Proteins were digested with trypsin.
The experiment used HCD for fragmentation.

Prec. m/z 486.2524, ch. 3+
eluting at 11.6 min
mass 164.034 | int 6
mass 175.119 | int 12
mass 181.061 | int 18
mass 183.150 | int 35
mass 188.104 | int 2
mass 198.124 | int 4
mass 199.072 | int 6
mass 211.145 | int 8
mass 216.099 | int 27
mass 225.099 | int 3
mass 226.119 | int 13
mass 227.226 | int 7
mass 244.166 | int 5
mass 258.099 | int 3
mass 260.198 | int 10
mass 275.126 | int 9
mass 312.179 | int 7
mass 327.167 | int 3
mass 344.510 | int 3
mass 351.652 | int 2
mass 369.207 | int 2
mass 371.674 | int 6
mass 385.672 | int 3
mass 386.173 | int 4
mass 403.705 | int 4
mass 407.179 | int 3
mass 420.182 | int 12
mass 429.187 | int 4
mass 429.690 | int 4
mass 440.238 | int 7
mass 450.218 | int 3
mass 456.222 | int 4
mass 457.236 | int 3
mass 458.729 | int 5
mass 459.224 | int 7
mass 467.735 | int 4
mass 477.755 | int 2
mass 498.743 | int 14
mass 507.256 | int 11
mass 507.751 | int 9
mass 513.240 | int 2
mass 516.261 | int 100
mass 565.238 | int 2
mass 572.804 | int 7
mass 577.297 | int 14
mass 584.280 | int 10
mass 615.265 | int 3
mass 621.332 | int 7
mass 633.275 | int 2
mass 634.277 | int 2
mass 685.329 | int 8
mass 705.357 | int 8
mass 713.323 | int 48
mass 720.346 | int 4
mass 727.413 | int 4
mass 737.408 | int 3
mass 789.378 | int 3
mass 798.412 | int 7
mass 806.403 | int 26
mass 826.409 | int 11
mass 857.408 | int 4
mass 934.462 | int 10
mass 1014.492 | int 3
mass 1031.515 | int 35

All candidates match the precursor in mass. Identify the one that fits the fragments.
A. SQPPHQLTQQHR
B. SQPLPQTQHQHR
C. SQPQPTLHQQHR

Choice B, SQPLPQTQHQHR. Number of matched b and y ions: 6 for A, 14 for B and 7 for C.

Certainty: high
Ion assignments: 175.12: y(1); 183.15: int(PL-CO); 188.10: a(2); 198.12: int(QP-CO); 199.07: b(2)-NH3; 211.15: int(PL); 216.10: b(2); 226.12: int(QP); 312.18: y(2); 327.17: int(PQT); 403.71: y(6)^2; 440.24: y(3); 458.73: y(7)-H2O^2; 459.22: y(7)-NH3^2; 467.74: y(7)^2; 507.26: y(8)-H2O^2; 507.75: y(8)-NH3^2; 516.26: y(8)^2; 572.80: y(9)^2; 577.30: y(4); 621.33: y(10)^2; 705.36: y(5); 720.35: int(PQTQHQ); 789.38: y(6)-NH3; 806.40: y(6); 934.46: y(7); 1014.49: y(8)-NH3; 1031.52: y(8)